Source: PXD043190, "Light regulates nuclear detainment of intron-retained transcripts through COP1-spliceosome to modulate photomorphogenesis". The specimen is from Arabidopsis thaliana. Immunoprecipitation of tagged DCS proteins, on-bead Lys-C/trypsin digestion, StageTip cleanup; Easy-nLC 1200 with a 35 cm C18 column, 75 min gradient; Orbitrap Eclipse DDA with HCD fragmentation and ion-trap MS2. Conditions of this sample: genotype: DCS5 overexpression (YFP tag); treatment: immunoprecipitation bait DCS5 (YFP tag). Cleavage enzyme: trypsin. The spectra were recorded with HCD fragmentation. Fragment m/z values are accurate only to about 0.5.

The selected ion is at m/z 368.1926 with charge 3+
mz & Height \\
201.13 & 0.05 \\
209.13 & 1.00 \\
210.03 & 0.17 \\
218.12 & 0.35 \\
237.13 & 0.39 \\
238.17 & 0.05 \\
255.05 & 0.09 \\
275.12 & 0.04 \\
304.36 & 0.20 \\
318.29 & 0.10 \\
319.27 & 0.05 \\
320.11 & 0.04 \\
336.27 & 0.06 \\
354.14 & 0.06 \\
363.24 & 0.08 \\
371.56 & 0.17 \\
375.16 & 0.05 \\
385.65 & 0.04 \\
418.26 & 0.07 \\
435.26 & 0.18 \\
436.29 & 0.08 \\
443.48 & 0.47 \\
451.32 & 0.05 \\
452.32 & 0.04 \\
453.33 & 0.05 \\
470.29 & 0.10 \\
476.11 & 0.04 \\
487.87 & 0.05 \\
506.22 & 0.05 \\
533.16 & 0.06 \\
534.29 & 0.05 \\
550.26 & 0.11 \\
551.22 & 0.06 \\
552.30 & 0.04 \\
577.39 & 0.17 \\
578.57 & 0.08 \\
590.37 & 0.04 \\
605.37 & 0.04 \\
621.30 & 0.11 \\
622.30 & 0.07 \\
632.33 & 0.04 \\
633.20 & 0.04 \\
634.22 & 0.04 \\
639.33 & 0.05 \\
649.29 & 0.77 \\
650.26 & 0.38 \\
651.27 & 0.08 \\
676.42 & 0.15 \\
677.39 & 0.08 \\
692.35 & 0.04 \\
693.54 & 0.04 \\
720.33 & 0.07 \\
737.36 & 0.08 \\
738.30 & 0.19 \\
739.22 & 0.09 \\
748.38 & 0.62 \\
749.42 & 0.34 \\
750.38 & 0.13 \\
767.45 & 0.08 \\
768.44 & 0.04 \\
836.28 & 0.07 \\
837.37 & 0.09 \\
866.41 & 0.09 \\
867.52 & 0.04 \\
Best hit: HVVDRYDAK (0.98)
Modifications: none
Chemical formula: C48H75N15O15
Explained intensity: 33%
Measured neutral mass: 1101.556 Da
Order not shown by the fragments: H1-V2, A8-K9
Ions assigned:
201.13  y2-NH3
209.13  a2
218.12  y2
237.13  b2
304.36  b5++
336.27  b3
385.65  b6++
443.48  b7++
451.32  b4
767.45  y6
768.44  y6 isotope
866.41  y7
867.52  y7 isotope